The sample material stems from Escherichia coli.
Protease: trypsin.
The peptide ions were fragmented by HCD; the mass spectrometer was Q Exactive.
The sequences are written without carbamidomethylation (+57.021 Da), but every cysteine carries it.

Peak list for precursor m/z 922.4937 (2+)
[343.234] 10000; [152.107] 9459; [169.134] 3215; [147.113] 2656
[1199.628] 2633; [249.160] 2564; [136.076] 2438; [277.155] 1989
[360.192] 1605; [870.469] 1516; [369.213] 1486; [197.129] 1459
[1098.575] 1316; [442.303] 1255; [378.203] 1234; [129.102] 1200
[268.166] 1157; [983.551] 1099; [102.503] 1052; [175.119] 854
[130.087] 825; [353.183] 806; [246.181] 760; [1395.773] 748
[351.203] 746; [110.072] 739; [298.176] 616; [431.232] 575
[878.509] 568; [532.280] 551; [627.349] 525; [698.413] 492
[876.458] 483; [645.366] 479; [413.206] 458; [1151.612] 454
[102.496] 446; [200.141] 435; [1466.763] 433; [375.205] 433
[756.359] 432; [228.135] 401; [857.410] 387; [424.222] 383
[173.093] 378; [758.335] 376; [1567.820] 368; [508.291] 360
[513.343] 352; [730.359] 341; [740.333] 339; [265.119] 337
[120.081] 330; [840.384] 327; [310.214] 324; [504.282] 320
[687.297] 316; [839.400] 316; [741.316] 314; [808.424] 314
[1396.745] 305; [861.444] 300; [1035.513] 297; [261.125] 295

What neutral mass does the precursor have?
The neutral mass is 1842.973 Da, from (m/z − 1.00728) × 2.

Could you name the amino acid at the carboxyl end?
Lysine, written K.

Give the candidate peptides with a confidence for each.
1. LYTAK(+68.03)TDLGDNAAVPVK, 0.99

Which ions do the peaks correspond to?
129.102 y1-18 | 130.087 y1-17 | 136.076 imm(Y) | 147.113 y1 | 169.134 int VP-28 | 173.093 int TA | 197.129 int VP | 246.181 y2 | 249.160 a2 | 265.119 int YT | 268.166 int AK(+68.03) | 277.155 b2 | 298.176 int K(+68.03)T | 343.234 y3 | 351.203 int TAK(+68.03)-18 | 360.192 b3-18 | 369.213 int TAK(+68.03) | 378.203 b3 | 413.206 int K(+68.03)TD | 431.232 b4-18 | 442.303 y4 | 513.343 y5 | 532.280 int YTAK(+68.03) | 627.349 b5-18 | 645.366 b5 | 698.413 y7 | 870.469 y9 | 983.551 y10 | 1098.575 y11 | 1199.628 y12 | 1567.820 y15

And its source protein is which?
Exodeoxyribonuclease I (sbcB, P04995), residues 283 to 299.